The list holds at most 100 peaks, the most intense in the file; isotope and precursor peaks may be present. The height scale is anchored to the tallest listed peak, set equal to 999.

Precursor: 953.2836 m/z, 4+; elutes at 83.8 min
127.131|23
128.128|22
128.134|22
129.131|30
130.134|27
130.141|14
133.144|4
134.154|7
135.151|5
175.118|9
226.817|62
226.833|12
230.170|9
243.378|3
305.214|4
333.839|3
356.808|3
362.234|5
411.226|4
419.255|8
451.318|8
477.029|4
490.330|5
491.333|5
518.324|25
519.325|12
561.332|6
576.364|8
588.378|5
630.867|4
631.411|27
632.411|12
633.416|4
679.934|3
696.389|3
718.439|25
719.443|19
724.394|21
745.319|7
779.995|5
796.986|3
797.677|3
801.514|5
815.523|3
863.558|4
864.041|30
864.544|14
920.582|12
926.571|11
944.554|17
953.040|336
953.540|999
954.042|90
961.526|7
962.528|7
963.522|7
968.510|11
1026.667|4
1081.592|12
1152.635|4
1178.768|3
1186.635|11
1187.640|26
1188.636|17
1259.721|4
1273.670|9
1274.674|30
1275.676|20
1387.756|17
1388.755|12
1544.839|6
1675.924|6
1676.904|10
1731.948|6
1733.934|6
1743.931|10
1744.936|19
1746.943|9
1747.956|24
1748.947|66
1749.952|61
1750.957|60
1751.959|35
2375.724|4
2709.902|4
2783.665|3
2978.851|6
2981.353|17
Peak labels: 127.131 [tag reporter] | 128.128 [tag reporter] | 128.134 [tag reporter] | 129.131 [tag reporter] | 130.134 [tag reporter] | 130.141 [tag reporter] | 133.144 [tag reporter] | 134.154 [tag reporter] | 135.151 [tag reporter] | 305.214 [tag ion] | 451.318 [y1] | 491.333 [y7+++] | 561.332 [b3] | 576.364 [y10+++] | 588.378 [y2] | 679.934 [y6++] | 724.394 [b4] | 779.995 [y8++] | 801.514 [PASLK[TMTpro] internal] | 815.523 [y9++] | 864.041 [y10++] | 864.544 [y10++ 13C] | 920.582 [y11++] | 926.571 [y5] | 968.510 [b6] | 1026.667 [y13++] | 1081.592 [b7] | 1152.635 [b8]
Interpretation: [TMTpro]-AANYPFIADDM[Oxidation]DNLVLPASLK[TMTpro]PLQHK[TMTpro]
Assignment confidence: 0.99
Next best: -
Modifications: a TMTpro tag on the N-terminus, oxidation on M11, a TMTpro tag on K21 and a TMTpro tag on K26
Mass error: +1.2 ppm
Bond coverage: 15 of 25
Probably co-isolated: [TMTpro]-GGVISPQPAFMQLVR (2+), giving 175.118 [y1] | 419.255 [b2] | 518.324 [b3] | 631.411 [b4] | 718.439 [b5] | 961.526 [y8] | 1186.635 [y10] | 1273.670 [y11]

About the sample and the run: Peptides were produced with trypsin as the protease. The mass spectrometer was Orbitrap Fusion Lumos.